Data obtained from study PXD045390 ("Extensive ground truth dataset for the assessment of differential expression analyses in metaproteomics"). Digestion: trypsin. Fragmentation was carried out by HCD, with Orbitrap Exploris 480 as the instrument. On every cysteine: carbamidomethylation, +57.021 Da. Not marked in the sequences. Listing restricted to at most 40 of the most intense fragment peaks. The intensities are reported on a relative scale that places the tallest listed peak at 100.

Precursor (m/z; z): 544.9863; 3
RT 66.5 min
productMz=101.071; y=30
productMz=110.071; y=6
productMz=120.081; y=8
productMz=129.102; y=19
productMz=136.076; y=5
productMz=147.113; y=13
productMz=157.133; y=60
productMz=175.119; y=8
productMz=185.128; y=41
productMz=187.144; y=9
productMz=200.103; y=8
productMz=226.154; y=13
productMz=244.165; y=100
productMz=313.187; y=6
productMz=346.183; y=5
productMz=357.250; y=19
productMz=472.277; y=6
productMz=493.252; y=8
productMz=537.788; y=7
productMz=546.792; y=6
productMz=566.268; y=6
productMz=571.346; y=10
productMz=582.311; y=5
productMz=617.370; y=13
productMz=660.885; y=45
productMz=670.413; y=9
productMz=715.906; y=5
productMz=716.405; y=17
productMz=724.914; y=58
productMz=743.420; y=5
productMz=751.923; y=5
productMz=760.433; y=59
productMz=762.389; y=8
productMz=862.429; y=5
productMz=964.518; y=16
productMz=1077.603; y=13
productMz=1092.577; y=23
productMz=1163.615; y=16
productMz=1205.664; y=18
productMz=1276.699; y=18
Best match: IAQSGRPGPVVVDIPK
Confidence in the match: very high
Other candidates: none close
Modifications: none
Molecular formula: C73H125N21O21
Calculated monoisotopic mass: 1631.9359 Da
Precursor mass error: +0.7 ppm
Bonds covered: 10 of 15
Peak identities: 101.071 = Q immonium, 129.102 = y1-H2O, 147.113 = y1, 157.133 = a2, 185.128 = b2, 200.103 = int. AQ, 226.154 = y2-H2O, 244.165 = y2, 313.187 = b3, 357.250 = y3, 472.277 = y4, 571.346 = y5, 617.370 = y12++, 660.885 = y13++, 670.413 = y6, 715.906 = y14-H2O++, 716.405 = y14-NH3++, 724.914 = y14++, 751.923 = y15-NH3++, 760.433 = y15++, 1276.699 = b13